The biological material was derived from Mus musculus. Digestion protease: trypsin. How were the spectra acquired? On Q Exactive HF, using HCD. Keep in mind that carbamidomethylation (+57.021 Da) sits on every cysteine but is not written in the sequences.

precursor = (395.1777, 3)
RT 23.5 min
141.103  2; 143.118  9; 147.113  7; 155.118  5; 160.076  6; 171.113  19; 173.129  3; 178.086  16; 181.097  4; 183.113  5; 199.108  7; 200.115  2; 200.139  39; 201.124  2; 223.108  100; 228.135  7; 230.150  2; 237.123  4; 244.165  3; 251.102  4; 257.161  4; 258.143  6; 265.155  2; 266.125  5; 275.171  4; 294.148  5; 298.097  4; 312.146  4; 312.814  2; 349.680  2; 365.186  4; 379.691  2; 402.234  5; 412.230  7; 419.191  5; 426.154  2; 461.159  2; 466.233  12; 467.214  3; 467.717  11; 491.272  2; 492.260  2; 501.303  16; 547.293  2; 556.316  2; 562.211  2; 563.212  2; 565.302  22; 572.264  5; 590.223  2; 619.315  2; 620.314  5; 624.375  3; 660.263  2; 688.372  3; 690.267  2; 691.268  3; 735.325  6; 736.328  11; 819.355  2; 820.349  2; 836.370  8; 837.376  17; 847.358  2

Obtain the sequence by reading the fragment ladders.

In neutral form, the 3+ precursor at m/z 395.1777 has a mass of 1182.511 Da.

Series: y; read from: C-terminus; start: water plus a proton (19.018):
y1 147.113: +128.095 = K
y2 275.171: +128.058 = Q
y3 412.230: +137.059 = H
y4 572.264: +160.034 = C(+57.02)
y5 735.325: +163.061 = Y
y6 836.370: +101.045 = T
How far from the last y ion to MH+? 347.15 = an open gap

Putting the steps together: (347.15 Da)TYCHQK. This is not a full sequence.

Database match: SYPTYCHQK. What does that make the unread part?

347.15 = SYP (calculated 347.148)
Calculated mass 1182.513 Da; observed 1182.511 Da.

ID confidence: 99%
Peak assignments:
| m/z | ion |
|---|---|
| 147.11 | y1 |
| 223.11 | a2 |
| 251.10 | b2 |
| 257.16 | y2-H2O |
| 258.14 | y2-NH3 |
| 275.17 | y2 |
| 412.23 | y3 |
| 426.15 | internal-CHQ |
| 461.16 | internal-YCH |
| 467.21 | y7++ |
| 562.21 | internal-TYCH |
| 572.26 | y4 |
| 735.33 | y5 |
| 836.37 | y6 |